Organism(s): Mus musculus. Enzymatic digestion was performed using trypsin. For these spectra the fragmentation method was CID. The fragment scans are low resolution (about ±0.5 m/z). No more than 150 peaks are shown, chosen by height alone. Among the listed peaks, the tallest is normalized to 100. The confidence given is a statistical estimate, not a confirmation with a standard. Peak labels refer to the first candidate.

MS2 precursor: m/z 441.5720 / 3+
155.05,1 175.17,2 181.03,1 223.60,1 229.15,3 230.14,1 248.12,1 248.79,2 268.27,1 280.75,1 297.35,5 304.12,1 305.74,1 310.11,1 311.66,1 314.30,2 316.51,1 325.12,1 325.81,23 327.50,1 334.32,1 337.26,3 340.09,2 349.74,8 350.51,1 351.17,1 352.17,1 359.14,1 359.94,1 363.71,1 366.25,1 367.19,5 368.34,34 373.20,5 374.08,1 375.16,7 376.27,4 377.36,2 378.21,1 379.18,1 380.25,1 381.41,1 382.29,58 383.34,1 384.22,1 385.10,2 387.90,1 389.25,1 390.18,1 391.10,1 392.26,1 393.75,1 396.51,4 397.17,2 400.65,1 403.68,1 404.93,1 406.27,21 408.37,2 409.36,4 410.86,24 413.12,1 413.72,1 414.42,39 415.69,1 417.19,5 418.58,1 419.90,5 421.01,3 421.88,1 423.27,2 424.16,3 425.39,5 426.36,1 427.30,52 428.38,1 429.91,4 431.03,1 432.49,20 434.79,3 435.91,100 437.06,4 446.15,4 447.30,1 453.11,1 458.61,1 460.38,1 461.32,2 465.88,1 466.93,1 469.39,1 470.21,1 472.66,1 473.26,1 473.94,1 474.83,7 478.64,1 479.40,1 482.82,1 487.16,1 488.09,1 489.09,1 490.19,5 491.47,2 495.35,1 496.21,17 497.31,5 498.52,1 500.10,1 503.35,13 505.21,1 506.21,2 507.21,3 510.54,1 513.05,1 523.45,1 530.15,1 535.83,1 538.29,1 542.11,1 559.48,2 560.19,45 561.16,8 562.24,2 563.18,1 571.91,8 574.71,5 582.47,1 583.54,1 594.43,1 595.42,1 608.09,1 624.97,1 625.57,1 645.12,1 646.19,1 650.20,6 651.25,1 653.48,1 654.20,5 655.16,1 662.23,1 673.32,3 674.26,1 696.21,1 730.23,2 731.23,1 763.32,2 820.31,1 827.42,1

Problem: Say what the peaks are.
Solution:
m/z 375.16: y3
m/z 446.15: y4
m/z 503.35: y5
m/z 560.19: y6
m/z 673.32: y7
m/z 337.26: y7++
m/z 414.42: y9++
m/z 367.19: b1
m/z 496.21: b2
m/z 325.81: b4++
m/z 763.32: b5
m/z 382.29: b5++
m/z 410.86: b6++
m/z 474.83: b8++
m/z 574.71: b10++
m/z 435.91: precursor-H2O+++
m/z 447.30: y4 M+1
m/z 497.31: b2 M+1
m/z 561.16: y6 M+1
m/z 674.26: y7 M+1

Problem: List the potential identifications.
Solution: [TMT6plex]-HEPGLGGAAER (confident)

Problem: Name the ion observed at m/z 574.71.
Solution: m/z: 574.71 | Ion: b10++ | Description: the first 10 residues (HEPGLGGAAE), charge 2+